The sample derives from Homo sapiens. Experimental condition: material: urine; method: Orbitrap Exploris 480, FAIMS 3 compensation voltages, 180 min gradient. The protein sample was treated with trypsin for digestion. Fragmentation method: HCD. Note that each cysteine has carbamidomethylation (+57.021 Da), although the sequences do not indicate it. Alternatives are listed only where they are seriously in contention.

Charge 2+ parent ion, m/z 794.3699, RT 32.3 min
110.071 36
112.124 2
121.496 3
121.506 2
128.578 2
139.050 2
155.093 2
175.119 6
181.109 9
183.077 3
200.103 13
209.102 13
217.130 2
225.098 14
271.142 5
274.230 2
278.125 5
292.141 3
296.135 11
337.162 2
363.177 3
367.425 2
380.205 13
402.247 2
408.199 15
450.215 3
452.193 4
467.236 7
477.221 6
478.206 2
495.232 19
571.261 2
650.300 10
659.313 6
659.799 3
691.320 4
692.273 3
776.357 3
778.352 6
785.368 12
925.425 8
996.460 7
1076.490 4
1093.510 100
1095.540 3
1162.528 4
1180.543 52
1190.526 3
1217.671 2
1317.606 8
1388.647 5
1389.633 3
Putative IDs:
* AQAHSPAFSCEQVR | 99%
Mods: only the fixed ones | Elemental formula: C66H102N22O22S | Calculated mass: 1586.7260 Da | Mass error: -0.5 ppm | Backbone bonds with an ion: 10 of 13 | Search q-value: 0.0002 | From protein: Monocyte differentiation antigen CD14 (CD14, P08571) | Position in protein: 178-191 | Taxon: Homo sapiens | Neutral mass: 1586.725 Da | Termini: one end was not made by the enzyme | Stretches of unproven order: A1-Q2, C10-E11, Q12-V13
Peak annotations: 110.07 = immonium H | 175.12 = y(1)+ | 181.11 = internal AH-CO | 183.08 = b(2)-NH3+ | 200.10 = b(2)+ | 209.10 = internal AH | 225.10 = internal HS | 271.14 = b(3)+ | 278.13 = internal AHS-H2O | 296.14 = internal AHS | 337.16 = internal QAH | 380.21 = a(4)+ | 402.25 = y(3)+ | 408.20 = b(4)+ | 467.24 = a(5)+ | 477.22 = b(5)-H2O+ | 478.21 = b(5)-NH3+ | 495.23 = b(5)+ | 650.30 = y(11)-H2O++ | 659.31 = y(11)++ | 691.32 = y(5)+ | 692.27 = internal PAFSCE | 778.35 = y(6)+ | 785.37 = prec-H2O++ | 925.43 = y(7)+ | 996.46 = y(8)+ | 1076.49 = y(9)-NH3+ | 1093.51 = y(9)+ | 1162.53 = y(10)-H2O+ | 1180.54 = y(10)+ | 1317.61 = y(11)+ | 1388.65 = y(12)+